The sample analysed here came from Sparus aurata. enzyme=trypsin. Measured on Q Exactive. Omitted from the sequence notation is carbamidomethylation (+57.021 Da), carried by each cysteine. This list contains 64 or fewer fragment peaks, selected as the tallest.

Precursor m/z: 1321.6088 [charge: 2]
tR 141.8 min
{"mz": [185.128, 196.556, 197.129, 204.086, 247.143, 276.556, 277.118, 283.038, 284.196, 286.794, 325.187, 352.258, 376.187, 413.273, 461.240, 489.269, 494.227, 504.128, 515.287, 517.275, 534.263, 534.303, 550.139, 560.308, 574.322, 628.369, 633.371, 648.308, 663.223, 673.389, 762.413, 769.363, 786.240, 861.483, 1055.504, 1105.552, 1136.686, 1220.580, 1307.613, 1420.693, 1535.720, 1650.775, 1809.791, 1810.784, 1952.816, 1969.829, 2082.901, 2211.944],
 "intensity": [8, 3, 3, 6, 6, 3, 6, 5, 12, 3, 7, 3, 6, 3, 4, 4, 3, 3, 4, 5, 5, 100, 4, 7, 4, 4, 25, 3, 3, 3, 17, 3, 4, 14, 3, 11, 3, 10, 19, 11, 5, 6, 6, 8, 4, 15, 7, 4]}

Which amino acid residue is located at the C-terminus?
Arginine, i.e. R.

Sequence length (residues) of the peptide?
22 residues in total.

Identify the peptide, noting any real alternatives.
{"ALVFELCCNDLSDEDVEVPYVR": "very strong"}

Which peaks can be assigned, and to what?
534.30 (y4); 633.37 (y5); 762.41 (y6); 861.48 (y7); 1105.55 (y9); 1220.58 (y10); 1307.61 (y11); 1420.69 (y12); 1535.72 (y13); 1809.79 (y15); 1969.83 (y16); 2082.90 (y17); 2211.94 (y18); 185.13 (b2); 284.20 (b3); 560.31 (b5); 673.39 (b6); 517.28 (y4-NH3); 197.13 (int(VP)); 247.14 (int(VF)); 277.12 (int(FE)); 376.19 (int(VFE)); 489.27 (int(LVFE)); 550.14 (int(CCND)); 1810.78 (y15 iso1)